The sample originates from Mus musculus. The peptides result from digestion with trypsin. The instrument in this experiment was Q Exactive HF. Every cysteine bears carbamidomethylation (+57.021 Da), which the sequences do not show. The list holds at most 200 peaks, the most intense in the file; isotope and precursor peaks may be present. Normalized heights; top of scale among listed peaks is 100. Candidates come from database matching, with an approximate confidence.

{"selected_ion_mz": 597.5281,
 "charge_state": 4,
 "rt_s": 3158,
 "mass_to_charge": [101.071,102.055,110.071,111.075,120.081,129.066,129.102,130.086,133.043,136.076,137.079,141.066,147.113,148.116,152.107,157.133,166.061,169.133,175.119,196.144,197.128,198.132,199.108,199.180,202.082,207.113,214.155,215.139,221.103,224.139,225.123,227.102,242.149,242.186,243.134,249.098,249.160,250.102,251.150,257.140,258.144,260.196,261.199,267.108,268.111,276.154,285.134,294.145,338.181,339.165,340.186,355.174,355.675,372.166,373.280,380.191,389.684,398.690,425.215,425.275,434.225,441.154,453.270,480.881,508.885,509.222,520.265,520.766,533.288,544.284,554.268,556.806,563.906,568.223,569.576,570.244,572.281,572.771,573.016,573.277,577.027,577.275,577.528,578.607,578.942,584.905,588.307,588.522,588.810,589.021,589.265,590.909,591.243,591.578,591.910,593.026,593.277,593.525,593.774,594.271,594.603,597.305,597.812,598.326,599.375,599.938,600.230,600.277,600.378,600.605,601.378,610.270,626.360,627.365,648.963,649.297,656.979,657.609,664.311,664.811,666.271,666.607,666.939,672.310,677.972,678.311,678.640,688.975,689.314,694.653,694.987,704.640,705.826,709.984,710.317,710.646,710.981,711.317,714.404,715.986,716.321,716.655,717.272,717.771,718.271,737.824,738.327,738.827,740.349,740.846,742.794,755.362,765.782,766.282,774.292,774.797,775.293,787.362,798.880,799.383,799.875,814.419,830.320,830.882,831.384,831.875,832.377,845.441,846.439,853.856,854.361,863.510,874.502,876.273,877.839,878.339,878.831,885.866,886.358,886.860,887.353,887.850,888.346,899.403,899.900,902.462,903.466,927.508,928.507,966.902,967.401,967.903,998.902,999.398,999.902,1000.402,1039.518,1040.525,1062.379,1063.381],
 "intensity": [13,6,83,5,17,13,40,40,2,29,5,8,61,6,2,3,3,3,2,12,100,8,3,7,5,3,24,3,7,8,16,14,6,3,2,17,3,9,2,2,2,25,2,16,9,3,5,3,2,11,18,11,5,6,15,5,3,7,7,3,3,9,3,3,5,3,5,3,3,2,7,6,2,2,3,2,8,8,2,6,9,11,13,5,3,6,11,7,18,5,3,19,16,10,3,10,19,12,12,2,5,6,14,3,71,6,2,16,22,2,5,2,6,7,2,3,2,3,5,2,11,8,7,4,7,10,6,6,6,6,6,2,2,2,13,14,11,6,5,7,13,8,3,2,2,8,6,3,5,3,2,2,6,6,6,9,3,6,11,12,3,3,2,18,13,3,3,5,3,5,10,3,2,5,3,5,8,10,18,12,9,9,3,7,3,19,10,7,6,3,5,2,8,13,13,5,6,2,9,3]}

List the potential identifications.
QLNSFHSVM[Oxidation]CQHGMDPELIK
ID confidence: 0.99

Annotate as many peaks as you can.
m/z 147.113: y1
m/z 260.196: y2
m/z 373.280: y3
m/z 599.375: y5
m/z 714.404: y6
m/z 845.441: y7
m/z 902.462: y8
m/z 1039.518: y9
m/z 520.265: y9++
m/z 664.311: y11++
m/z 737.824: y12++
m/z 787.362: y13++
m/z 830.882: y14++
m/z 899.403: y15++
m/z 599.938: y15+++
m/z 648.963: y16+++
m/z 677.972: y17+++
m/z 715.986: y18+++
m/z 242.149: b2
m/z 129.102: y1-H2O
m/z 130.086: y1-NH3
m/z 242.186: y2-H2O
m/z 705.826: y12-CH4SO++
m/z 755.362: y13-CH4SO++
m/z 798.880: y14-CH4SO++
m/z 224.139: b2-H2O
m/z 225.123: b2-NH3
m/z 338.181: b3-H2O
m/z 339.165: b3-NH3
m/z 425.215: b4-H2O
m/z 572.281: b5-H2O
m/z 710.317: b6-NH3
m/z 355.174: b6-H2O++
m/z 398.690: b7-H2O++
m/z 666.271: b11-NH3++
m/z 885.866: b15-H2O++
m/z 886.358: b15-NH3++
m/z 998.902: b17-H2O++
m/z 999.398: b17-NH3++
m/z 101.071: a1
m/z 214.155: a2
m/z 593.026: p-H2O++++
m/z 593.277: p-NH3++++
m/z 199.108: PE-CO internal
m/z 202.082: NS internal
m/z 215.139: EL-CO internal
m/z 227.102: PE internal
m/z 243.134: EL internal
m/z 257.140: FH-CO internal
m/z 285.134: FH internal
m/z 340.186: PEL internal
m/z 372.166: SFH internal
m/z 441.154: HGMD internal
m/z 453.270: PELI internal
m/z 102.055: immonium E
m/z 110.071: immonium H
m/z 120.081: immonium F
m/z 133.043: immonium C(cam)
m/z 111.075: immonium H 13C
m/z 148.116: y1 13C
m/z 261.199: y2 13C
m/z 355.675: b6-H2O++ 13C
m/z 520.766: y9++ 13C
m/z 593.525: p-NH3++++ 13C
m/z 593.774: p-NH3++++ 13C2
m/z 649.297: y16+++ 13C
m/z 664.811: y11++ 13C
m/z 678.311: y17+++ 13C
m/z 678.640: y17+++ 13C2
m/z 711.317: b6-NH3 13C
m/z 716.321: y18+++ 13C
m/z 716.655: y18+++ 13C2
m/z 738.327: y12++ 13C
m/z 738.827: y12++ 13C2
m/z 799.383: y14-CH4SO++ 13C
m/z 831.384: y14++ 13C
m/z 846.439: y7 13C
m/z 886.860: b15-NH3++ 13C
m/z 887.353: b15-NH3++ 13C2
m/z 887.850: b15-NH3++ 13C3
m/z 899.900: y15++ 13C
m/z 903.466: y8 13C
m/z 999.902: b17-NH3++ 13C
m/z 1000.402: b17-NH3++ 13C2
m/z 1040.525: y9 13C

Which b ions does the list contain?
b2.

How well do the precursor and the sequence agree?
That is an error of -1.5 ppm, since the calculated m/z is 597.5290.

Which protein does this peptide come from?
Unconventional myosin-Va (Myo5a, Q99104), residues 1665 to 1684.

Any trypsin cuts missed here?
It has none.